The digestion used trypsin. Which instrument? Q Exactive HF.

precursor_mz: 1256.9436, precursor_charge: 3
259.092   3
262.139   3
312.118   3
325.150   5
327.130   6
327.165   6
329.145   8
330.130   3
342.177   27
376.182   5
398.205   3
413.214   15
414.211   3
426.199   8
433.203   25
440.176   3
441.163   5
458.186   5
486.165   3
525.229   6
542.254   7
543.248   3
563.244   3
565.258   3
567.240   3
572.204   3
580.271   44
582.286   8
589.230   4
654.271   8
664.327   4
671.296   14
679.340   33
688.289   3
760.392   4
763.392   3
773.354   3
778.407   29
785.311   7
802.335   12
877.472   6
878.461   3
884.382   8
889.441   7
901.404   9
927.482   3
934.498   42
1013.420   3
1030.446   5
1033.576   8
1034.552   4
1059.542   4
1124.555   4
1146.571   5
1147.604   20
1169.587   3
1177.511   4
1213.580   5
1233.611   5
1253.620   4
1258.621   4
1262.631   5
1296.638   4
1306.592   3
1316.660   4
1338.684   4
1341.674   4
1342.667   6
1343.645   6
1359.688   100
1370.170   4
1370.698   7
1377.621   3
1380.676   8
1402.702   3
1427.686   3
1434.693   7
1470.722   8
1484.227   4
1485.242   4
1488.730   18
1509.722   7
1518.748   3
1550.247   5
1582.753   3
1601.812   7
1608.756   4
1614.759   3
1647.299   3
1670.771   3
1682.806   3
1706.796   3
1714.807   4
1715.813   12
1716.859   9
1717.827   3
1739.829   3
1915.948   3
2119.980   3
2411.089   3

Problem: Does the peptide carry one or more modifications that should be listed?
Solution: Yes (oxidation on M17).

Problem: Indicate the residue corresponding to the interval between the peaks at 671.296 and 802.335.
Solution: Delta = 131.039; match: methionine (M) (residue mass 131.040).

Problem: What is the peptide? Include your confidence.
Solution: NVQAEEMVEFSSGLKGM(+15.99)SLNLEPDNVGVVVFGNDK
Confidence: 99%

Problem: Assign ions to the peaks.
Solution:
| m/z | ion |
|---|---|
| 259.092 | internal-EE |
| 262.139 | y2 |
| 312.118 | internal-AEE-H2O |
| 325.150 | b3-NH3 |
| 327.130 | internal-PDN |
| 329.145 | internal-QAE |
| 330.130 | internal-AEE |
| 342.177 | b3 |
| 376.182 | y3 |
| 413.214 | b4 |
| 426.199 | internal-PDNV |
| 433.203 | y4 |
| 458.186 | internal-QAEE |
| 525.229 | b5-NH3 |
| 542.254 | b5 |
| 563.244 | y5-NH3 |
| 580.271 | y5 |
| 582.286 | internal-PDNVGV |
| 654.271 | b6-NH3 |
| 671.296 | b6 |
| 679.340 | y6 |
| 760.392 | y7-H2O |
| 778.407 | y7 |
| 785.311 | b7-NH3 |
| 802.335 | b7 |
| 877.472 | y8 |
| 884.382 | b8-NH3 |
| 901.404 | b8 |
| 934.498 | y9 |
| 1013.420 | b9-NH3 |
| 1030.446 | b9 |
| 1033.576 | y10 |
| 1124.555 | y21^2+ |
| 1147.604 | y11 |
| 1177.511 | b10 |
| 1262.631 | y12 |
| 1296.638 | y25^2+ |
| 1341.674 | y13-H2O |
| 1342.667 | y13-NH3 |
| 1359.688 | y13 |
| 1370.170 | y26^2+ |
| 1402.702 | y27-CH4SO^2+ |
| 1434.693 | y27^2+ |
| 1470.722 | y14-H2O |
| 1484.227 | y28^2+ |
| 1488.730 | y14 |
| 1601.812 | y15 |
| 1706.796 | b16 |
| 1915.948 | y18 |

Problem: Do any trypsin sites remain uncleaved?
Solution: The missed-cleavage count is 1, with no cut after K15.

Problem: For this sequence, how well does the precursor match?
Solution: The expected m/z is 1256.9414, making the error +1.8 ppm.